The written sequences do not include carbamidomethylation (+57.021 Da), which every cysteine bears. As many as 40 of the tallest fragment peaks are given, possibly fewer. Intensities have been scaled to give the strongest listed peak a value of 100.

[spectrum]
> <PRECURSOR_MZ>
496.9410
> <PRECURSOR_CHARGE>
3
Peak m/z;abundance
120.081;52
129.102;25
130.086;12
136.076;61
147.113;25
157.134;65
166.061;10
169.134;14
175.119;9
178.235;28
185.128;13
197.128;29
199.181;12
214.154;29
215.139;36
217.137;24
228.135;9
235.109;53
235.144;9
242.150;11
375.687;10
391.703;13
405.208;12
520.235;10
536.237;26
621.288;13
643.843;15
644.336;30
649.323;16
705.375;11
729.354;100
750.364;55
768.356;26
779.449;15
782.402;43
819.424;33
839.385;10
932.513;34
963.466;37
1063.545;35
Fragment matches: 129.102 = y1-H2O, 130.086 = y1-NH3, 147.113 = y1, 157.134 = a2, 185.128 = b2, 643.843 = y11-H2O++, 644.336 = y11-NH3++, 705.375 = y6, 819.424 = y7, 932.513 = y8, 1063.545 = y9
Ranking:
1. ALQIMLNEDSVKK (confidence 99%)
PTMs: none; Chemical formula: C64H113N17O21S; Calculated monoisotopic mass: 1487.8018 Da; Cleavages seen: 6 of 12; Protein match: leucine--tRNA ligase (LOC113496341, A0A7E5VSN7); Protein's organism: Trichoplusia ni; Neutral mass: 1487.801 Da

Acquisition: Species listed for the study: Spodoptera frugiperda and Trichoplusia ni. The sample: strain: High Five; material: cells; extract: tryptic peptides, high pH reversed-phase prefractionated; method: MaxQuant Andromeda peak list, HCD FTMS. The digestion used trypsin. Fragment m/z values are singly charged equivalents where a charge could be assigned, and as recorded otherwise.